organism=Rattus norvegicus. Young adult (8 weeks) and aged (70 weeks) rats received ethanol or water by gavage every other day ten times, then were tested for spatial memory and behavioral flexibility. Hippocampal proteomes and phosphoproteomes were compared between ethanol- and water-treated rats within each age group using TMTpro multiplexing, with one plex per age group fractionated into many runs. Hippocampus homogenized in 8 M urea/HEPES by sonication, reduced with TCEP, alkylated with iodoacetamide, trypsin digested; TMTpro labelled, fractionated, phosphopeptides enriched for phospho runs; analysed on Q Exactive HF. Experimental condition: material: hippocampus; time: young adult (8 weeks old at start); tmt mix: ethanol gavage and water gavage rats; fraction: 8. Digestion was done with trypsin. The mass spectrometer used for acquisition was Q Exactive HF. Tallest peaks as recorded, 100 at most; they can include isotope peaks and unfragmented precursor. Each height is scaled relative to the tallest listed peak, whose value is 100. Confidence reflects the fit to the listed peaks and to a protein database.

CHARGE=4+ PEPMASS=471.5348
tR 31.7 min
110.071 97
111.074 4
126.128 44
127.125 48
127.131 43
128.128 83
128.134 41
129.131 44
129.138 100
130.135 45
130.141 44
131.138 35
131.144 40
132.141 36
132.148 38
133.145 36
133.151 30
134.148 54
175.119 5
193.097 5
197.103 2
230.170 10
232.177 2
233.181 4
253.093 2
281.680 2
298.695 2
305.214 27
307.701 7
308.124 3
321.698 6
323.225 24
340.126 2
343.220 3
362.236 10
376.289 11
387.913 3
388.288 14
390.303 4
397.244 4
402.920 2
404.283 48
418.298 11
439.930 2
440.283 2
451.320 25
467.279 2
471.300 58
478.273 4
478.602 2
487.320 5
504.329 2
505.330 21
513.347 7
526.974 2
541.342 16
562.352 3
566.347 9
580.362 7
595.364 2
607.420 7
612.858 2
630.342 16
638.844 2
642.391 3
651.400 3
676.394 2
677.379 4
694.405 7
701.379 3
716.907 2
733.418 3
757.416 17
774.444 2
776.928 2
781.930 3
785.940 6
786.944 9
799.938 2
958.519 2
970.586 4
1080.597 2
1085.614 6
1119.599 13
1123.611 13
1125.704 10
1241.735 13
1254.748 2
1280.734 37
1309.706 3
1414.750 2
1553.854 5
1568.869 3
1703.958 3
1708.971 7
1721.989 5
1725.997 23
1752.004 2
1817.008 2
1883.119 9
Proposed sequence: (+304.21)-ISHDK(+304.21)QDK(+304.21) - 99%
Modified residues: a TMTpro tag on the N-terminus, a TMTpro tag on K5 and a TMTpro tag on K8 | Mass error: +0.4 ppm | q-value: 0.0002
Fragment matches: 110.071 [imm. H] | 111.074 [imm. H iso1] | 126.128 [reporter ion] | 127.125 [reporter ion] | 127.131 [reporter ion] | 128.128 [reporter ion] | 128.134 [reporter ion] | 129.131 [reporter ion] | 129.138 [reporter ion] | 130.135 [reporter ion] | 130.141 [reporter ion] | 131.138 [reporter ion] | 131.144 [reporter ion] | 132.141 [reporter ion] | 132.148 [reporter ion] | 133.145 [reporter ion] | 133.151 [reporter ion] | 134.148 [reporter ion] | 305.214 [whole tag] | 321.698 [b3 2+] | 340.126 [int(SHD)] | 390.303 [a1] | 397.244 [b5 3+] | 418.298 [b1] | 439.930 [b6 3+] | 451.320 [y1] | 467.279 [precursor-NH3 4+] | 478.273 [b7 3+] | 487.320 [b2-H2O] | 505.330 [b2] | 566.347 [y2] | 595.364 [b5 2+] | 612.858 [y5-NH3 2+] | 642.391 [b3] | 676.394 [y3-H2O] | 677.379 [y3-NH3] | 694.405 [y3] | 716.907 [b7 2+] | 733.418 [y7 2+] | 757.416 [b4] | 1241.735 [y5] | 1883.119 [precursor]